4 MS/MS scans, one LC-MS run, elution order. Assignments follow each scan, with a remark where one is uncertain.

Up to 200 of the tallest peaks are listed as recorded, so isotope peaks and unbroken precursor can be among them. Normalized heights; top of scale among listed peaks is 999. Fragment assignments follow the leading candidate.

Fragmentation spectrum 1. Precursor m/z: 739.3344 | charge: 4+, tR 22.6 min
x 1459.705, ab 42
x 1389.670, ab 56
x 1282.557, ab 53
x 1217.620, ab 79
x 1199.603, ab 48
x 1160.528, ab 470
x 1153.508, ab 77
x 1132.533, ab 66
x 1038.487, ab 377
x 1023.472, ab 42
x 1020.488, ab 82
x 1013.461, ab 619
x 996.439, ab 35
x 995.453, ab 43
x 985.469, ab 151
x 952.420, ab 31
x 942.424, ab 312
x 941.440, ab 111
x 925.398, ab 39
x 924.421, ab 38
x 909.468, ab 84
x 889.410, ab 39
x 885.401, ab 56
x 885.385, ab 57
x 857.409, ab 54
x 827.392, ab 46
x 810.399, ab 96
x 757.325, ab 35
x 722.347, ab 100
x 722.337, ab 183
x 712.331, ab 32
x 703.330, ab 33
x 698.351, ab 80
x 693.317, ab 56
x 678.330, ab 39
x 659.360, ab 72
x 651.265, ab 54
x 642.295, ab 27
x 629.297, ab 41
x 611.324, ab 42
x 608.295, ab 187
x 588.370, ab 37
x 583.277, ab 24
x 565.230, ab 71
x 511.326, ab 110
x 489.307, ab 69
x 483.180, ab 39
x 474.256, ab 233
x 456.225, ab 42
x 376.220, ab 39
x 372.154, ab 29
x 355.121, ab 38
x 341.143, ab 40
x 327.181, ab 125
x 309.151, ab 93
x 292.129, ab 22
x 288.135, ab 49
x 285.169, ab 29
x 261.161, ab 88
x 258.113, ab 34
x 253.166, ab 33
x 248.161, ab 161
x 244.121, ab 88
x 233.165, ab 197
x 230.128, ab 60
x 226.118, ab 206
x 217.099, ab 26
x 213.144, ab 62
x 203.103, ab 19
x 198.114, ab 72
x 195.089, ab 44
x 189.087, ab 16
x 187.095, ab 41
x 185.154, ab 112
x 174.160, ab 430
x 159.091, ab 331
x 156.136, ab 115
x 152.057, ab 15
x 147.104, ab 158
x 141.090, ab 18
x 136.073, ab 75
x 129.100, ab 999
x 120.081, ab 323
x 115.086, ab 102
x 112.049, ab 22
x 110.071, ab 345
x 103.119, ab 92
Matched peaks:
mz,ion
110.07,imm(H)
120.08,imm(F)
159.09,imm(W)
195.09,b2
226.12,int(PQ)
248.16,y2
288.14,int(TW)
292.13,int(YGA)
341.14,int(PNE)
474.26,y4
608.30,b5
629.30,b11++
693.32,b12++
698.35,y6
722.34,b6
827.39,y7
857.41,a7
885.40,b7
924.42,b8-H2O
925.40,b8-NH3
941.44,y8
942.42,b8
985.47,a9
995.45,b9-H2O
996.44,b9-NH3
1013.46,b9
1038.49,y9
1132.53,a10
1153.51,y10
1160.53,b10
1282.56,y11
Candidate sequences:
1. HGYIHNYGAFPQTWEDPNESHPETK	almost certain
Mods: none
Precursor mass error: +1.0 ppm
Explained intensity: 51%
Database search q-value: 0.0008

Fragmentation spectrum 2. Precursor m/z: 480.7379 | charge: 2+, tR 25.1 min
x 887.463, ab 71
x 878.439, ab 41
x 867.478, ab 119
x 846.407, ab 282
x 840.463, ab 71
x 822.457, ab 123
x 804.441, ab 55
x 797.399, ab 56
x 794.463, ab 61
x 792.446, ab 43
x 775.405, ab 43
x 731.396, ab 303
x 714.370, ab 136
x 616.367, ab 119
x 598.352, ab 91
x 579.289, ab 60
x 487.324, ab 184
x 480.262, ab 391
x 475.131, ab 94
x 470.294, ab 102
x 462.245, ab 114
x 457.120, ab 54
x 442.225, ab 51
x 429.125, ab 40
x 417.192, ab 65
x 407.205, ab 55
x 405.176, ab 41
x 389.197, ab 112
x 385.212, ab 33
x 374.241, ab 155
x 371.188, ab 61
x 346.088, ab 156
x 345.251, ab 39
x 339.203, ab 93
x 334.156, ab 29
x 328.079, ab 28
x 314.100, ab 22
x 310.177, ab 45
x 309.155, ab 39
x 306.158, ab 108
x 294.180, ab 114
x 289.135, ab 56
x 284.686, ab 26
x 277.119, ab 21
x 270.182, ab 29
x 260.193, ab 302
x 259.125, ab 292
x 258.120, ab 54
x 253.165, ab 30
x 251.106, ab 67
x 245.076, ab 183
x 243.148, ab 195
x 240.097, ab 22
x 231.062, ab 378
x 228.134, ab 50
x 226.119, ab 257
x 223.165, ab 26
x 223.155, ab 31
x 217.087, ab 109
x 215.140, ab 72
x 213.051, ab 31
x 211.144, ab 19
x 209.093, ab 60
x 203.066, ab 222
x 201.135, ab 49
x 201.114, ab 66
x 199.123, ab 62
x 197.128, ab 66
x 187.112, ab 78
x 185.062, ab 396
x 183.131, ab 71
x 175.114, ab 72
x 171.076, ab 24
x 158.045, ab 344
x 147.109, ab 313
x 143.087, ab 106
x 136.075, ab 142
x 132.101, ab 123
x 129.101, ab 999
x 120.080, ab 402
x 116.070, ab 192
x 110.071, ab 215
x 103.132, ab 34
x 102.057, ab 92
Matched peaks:
mz,ion
132.10,y1
213.05,b2-NH3
260.19,y2
328.08,b3-NH3
374.24,y3
457.12,b4-NH3
470.29,y4-NH3
487.32,y4
598.35,y5-H2O
616.37,y5
714.37,y6-NH3
731.40,y6
846.41,y7
Candidate sequences:
1. NDDELNKL	almost certain
Mods: none
Precursor mass error: +5.5 ppm
Explained intensity: 19%
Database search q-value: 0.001

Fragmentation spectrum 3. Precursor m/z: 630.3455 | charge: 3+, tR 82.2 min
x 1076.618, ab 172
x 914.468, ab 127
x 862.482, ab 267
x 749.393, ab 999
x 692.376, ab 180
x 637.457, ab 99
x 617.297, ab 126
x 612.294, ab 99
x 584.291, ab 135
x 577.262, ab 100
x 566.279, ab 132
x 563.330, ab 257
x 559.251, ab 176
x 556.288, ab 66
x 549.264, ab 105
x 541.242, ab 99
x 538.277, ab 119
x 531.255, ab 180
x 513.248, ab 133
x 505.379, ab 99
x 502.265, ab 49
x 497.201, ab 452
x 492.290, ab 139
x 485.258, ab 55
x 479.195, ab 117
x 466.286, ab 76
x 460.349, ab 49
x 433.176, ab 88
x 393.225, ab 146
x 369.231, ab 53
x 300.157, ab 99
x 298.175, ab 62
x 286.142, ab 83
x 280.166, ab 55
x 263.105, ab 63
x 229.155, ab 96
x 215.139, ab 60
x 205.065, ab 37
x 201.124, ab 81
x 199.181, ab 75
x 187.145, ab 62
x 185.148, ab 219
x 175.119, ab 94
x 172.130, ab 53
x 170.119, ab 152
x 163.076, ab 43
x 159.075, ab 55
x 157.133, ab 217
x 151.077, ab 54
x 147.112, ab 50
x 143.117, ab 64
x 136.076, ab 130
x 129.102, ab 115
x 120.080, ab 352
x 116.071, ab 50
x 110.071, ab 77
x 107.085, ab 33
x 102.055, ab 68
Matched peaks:
mz,ion
102.06,imm(E)
120.08,imm(F)
157.13,a2
175.12,y1
187.15,int(TL-CO)
201.12,int(VT)
205.07,int(GM(ox))
215.14,int(TL)
280.17,int(PVT-H2O)
286.14,int(DLG)
298.18,int(PVT)
300.16,b3
393.23,y3
433.18,int(DLGM(ox))
492.29,y4
563.33,y5
617.30,b6
692.38,y6
749.39,y7
862.48,y8
914.47,b9
1076.62,y10
Candidate sequences:
1. ALDLGM(ox)PVTLIGEAVFAR	almost certain
Mods: oxidation on M6
Precursor mass error: +1.0 ppm
Explained intensity: 50%
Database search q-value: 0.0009

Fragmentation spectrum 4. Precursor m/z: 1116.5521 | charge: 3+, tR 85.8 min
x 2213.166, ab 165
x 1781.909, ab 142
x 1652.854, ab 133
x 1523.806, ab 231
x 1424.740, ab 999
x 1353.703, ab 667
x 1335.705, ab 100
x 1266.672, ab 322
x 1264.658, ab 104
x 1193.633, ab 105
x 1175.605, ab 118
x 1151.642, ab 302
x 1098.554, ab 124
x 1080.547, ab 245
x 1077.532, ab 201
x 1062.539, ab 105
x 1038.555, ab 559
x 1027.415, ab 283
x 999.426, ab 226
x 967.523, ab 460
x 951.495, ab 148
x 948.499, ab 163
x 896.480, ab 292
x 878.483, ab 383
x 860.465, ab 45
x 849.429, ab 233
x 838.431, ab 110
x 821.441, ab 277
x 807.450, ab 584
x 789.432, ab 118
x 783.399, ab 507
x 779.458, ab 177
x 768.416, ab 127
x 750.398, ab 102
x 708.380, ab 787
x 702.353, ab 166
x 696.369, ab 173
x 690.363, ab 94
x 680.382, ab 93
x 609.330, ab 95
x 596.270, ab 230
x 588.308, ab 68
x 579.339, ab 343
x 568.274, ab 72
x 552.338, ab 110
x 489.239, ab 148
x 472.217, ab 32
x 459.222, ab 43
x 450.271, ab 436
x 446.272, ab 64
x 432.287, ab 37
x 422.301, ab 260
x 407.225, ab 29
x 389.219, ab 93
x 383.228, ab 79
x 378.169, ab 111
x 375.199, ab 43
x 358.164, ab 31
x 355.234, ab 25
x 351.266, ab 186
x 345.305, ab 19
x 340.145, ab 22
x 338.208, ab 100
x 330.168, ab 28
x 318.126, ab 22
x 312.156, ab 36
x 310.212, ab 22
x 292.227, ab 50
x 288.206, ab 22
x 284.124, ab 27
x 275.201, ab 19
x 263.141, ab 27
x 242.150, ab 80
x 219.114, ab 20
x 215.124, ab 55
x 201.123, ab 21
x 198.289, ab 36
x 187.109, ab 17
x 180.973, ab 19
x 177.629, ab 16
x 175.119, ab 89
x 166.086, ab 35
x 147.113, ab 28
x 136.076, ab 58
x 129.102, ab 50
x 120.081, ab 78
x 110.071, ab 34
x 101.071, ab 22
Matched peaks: no ion series assigned
Candidate sequences: no reliable match

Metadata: The protease here was trypsin.